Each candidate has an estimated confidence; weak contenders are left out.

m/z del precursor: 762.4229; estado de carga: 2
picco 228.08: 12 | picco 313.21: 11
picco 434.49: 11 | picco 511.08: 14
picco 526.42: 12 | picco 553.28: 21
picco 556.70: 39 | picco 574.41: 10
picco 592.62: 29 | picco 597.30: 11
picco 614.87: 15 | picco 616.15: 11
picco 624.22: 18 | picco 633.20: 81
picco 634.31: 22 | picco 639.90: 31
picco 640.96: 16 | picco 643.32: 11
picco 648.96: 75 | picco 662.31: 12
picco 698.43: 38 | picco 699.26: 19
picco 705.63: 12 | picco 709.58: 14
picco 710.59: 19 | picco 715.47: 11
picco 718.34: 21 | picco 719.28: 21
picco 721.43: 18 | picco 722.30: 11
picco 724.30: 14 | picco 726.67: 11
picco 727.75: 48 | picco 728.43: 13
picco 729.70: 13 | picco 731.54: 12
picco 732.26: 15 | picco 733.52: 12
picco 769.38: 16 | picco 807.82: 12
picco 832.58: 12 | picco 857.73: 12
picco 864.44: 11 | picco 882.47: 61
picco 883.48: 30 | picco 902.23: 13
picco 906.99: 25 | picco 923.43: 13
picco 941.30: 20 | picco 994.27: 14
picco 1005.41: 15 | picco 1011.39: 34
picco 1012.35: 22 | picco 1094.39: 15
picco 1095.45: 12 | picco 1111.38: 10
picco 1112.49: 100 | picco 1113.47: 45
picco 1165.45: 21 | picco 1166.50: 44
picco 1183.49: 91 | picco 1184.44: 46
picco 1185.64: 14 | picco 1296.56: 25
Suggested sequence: GAVIATELK(+8)NNSYK(+8), 0.99
Chemical formula: C54[13C]12H110N14[15N]4O22 | Mass error: -0.9 ppm | Explained intensity: 57% | From protein: Eukaryotic translation initiation factor 3 subunit D (EIF3D, O15371) | Species: Homo sapiens
Explained peaks: 1112.49 (y9), 1183.49 (y10), 633.20 (y5), 648.96 (y11 2+), 882.47 (y7), 1184.44 (y10 iso1), 1113.47 (y9 iso1), 1166.50 (y10-NH3), 556.70 (y9 2+), 698.43 (y12 2+), 1011.39 (y8), 639.90 (y11-H2O 2+), 883.48 (y7 iso1), 1296.56 (y11), 1012.35 (y8 iso1), 634.31 (y5 iso1), 624.22 (b7-H2O), 769.38 (y6), 1005.41 (b10), 228.08 (b3), 616.15 (y5-NH3), 313.21 (a4)

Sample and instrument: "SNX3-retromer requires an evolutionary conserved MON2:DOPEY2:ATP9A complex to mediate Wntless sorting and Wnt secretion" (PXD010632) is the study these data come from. Species sampled: Homo sapiens. Conditions of this sample: strain: RPE-1; material: cell lysate; extract: GFP nanotrap immunoprecipitation; silac channels: GFP (light), GFP-SNX3 (medium), GFP-SNX12 (heavy). Digestion: trypsin. Mass spectrometer LTQ Orbitrap Velos, fragmentation CID. Expect fragment mass errors of up to 0.5 m/z.